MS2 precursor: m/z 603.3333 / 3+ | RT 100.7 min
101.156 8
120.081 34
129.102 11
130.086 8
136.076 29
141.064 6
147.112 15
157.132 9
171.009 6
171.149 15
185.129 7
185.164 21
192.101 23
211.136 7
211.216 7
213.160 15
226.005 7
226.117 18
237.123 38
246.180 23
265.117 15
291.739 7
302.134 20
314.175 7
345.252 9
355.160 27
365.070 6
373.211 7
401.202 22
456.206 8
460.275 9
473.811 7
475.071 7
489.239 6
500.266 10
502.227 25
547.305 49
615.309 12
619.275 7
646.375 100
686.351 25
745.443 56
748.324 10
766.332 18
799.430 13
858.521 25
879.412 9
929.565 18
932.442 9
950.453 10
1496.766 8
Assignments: 147.112 [y1 +K], 246.180 [y2 +V], 345.252 [y3 +V], 460.275 [y4 +D], 547.305 [y5 +S], 646.375 [y6 +V], 745.443 [y7 +V], 858.521 [y8 +L], 929.565 [y9 +A], 265.117 [b2 +YT], 619.275 [b5 +PQE], 766.332 [b6 +F], 879.412 [b7 +L], 950.453 [b8 +A], 129.102 [y1-H2O], 130.086 [y1-NH3], 748.324 [b6-H2O], 932.442 [b8-H2O], 237.123 [a2], 157.132 [internal-LA-CO], 185.129 [internal-LA], 185.164 [internal-LV-CO], 213.160 [internal-LV], 226.117 [internal-PQ], 302.134 [internal-VSD], 355.160 [internal-PQE], 401.202 [internal-VVSD], 456.206 [internal-TPQE], 502.227 [internal-PQEF], 615.309 [internal-PQEFL], 686.351 [internal-PQEFLA], 120.081 [immonium F], 136.076 [immonium Y]
Possible peptides:
- YTPQEFLALVVSDVVK - 0.99
Precursor mass error: +0.7 ppm; Matched intensity: 82%; Protein's organism: Marchantia polymorpha; Neutral mass: 1806.978 Da

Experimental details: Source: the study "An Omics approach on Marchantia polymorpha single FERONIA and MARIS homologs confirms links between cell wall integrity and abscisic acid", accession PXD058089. Sample source (organism): Marchantia polymorpha. Thalli with rhizoids ground, urea/DTT extraction, chloroform-methanol precipitation, trypsin digest; pooled library SCX StageTip fractionation; EASY-nLC 1200 C18 nanoLC, Q Exactive Plus, data-dependent Top15 HCD. Recorded for this sample: run type: fraction series; material: thallus with rhizoids; pooled conditions: Tak-1, Tak-2, Mpfer-1, Mpmri-1; extract: strong cation exchange fractionation; fraction: SCX fraction 8. Enzymatic digestion was performed using trypsin. Instrument: Q Exactive Plus (fragmentation by HCD).